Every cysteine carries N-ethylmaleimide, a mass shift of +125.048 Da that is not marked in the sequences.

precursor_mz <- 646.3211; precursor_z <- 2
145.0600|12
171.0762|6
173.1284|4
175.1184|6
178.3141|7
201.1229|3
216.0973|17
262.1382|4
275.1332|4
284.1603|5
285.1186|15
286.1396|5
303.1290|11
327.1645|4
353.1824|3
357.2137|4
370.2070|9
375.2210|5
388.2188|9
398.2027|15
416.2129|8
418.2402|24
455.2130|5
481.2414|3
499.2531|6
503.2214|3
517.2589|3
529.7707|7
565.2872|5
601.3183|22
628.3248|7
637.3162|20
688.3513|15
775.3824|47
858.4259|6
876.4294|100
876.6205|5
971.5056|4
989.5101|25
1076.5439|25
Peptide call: SGASLTSSPELDK, probability 0.99
PTMs: none
Formula: C53H90N14O23
Precursor mass error: -2.1 ppm
Matched intensity: 82%
Bond coverage: 9 of 12
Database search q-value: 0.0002
Assigned peaks: [(145.0600, "b2"), (173.1284, "SL-CO internal"), (201.1229, "SL internal"), (216.0973, "b3"), (262.1382, "y2"), (275.1332, "a4"), (285.1186, "b4-H2O"), (303.1290, "b4"), (357.2137, "y3-H2O"), (375.2210, "y3"), (388.2188, "a5"), (398.2027, "b5-H2O"), (416.2129, "b5"), (455.2130, "PELD internal"), (499.2531, "b6-H2O"), (517.2589, "b6"), (529.7707, "y10-H2O++"), (565.2872, "y11-H2O++"), (601.3183, "y5"), (637.3162, "parent-H2O++"), (688.3513, "y6"), (775.3824, "y7"), (858.4259, "y8-H2O"), (876.4294, "y8"), (971.5056, "y9-H2O"), (989.5101, "y9"), (1076.5439, "y10")]

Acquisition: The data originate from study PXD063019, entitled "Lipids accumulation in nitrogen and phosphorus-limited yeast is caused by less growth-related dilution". The study's record names Yarrowia lipolytica and Rhodotorula toruloides. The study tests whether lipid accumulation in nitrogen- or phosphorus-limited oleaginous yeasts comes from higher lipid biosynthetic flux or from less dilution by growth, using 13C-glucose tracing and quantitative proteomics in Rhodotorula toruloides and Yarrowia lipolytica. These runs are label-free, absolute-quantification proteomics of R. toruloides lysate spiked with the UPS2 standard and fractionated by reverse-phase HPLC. Experimental condition: strain: IFO0880; material: cells; method: label-free data-dependent acquisition, Orbitrap Fusion Lumos. Peptides were generated by digestion with trypsin. MS/MS fragmentation: HCD.